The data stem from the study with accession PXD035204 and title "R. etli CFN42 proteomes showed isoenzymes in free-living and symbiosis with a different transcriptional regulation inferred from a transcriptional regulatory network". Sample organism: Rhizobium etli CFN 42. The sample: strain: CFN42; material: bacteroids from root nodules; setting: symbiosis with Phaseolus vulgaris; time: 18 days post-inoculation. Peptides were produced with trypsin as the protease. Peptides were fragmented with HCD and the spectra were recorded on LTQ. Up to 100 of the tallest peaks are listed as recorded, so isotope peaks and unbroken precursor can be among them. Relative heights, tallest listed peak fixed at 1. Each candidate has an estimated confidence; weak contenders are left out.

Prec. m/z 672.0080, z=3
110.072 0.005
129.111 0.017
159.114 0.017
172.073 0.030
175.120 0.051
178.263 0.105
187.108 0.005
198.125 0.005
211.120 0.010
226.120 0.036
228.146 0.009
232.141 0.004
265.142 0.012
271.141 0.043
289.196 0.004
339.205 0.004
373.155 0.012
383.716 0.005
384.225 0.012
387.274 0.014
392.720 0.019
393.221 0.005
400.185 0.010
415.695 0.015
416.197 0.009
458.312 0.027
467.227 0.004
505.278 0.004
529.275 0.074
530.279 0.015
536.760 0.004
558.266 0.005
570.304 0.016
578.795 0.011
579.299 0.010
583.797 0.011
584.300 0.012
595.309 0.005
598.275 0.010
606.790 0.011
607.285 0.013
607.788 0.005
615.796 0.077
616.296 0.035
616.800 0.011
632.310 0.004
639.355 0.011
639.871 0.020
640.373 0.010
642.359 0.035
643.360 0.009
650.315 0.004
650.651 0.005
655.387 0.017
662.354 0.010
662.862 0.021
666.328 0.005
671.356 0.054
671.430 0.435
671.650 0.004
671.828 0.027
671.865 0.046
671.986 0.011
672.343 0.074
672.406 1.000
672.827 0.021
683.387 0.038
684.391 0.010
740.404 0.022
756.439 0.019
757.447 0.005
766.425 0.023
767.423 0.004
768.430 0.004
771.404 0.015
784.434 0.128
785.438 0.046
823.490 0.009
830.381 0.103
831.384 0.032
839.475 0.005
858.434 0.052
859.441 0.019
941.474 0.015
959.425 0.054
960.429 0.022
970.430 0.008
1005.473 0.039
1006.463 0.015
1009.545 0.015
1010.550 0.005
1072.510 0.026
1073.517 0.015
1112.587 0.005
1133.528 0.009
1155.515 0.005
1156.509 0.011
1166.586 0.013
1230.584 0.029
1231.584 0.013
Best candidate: ARPGSTITPQM(+15.99)SELPQER (0.99)
Chemical formula: C83H140N26O30S
Theoretical neutral mass: 2012.9949 Da
Precursor mass error: +3.6 ppm
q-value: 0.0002
Source protein: Multidrug-efflux system secretion protein, HlyD family (mexE2, Q2K4W3)
Order not fixed by the main ion series: A1-R2, P3-T6, P15-E17
Ion assignments:
784.434,b_8+
615.796,y_10++
529.275,y_4+
858.434,y_7+
175.120,y_1+
785.438,b_8+ isotope
1005.473,y_8+
683.387,b_7+
226.120,int. PQ
642.359,y_5+
616.296,y_10++ isotope
1230.584,y_10+
766.425,b_8-H2O+
756.439,a_8+
859.441,y_7+ isotope
392.720,b_8++
570.304,b_6+
771.404,y_6+
941.474,y_8-CH4SO+
1009.545,b_10+
530.279,y_4+ isotope
1166.586,y_10-CH4SO+
607.285,y_10-NH3++
1231.584,y_10+ isotope
265.142,y_4++
373.155,int. PQM(+15.99)
584.300,y_10-CH4SO++ isotope
616.800,y_10++ 2nd isotope
583.797,y_10-CH4SO++
606.790,y_10-H2O++
578.795,b_11++
684.391,b_7+ isotope
211.120,b_2-NH3+
579.299,b_11++ isotope
228.146,b_2+
1133.528,y_9+
643.360,y_5+ isotope
607.788,y_10-NH3++ isotope
1010.550,b_10+ isotope
757.447,a_8+ isotope
383.716,b_8-H2O++
393.221,b_8++ isotope
198.125,int. PQ-CO
558.266,y_9-H2O++
767.423,b_8-H2O+ isotope
339.205,int. LPQ
768.430,b_8-H2O+ 2nd isotope
505.278,b_10++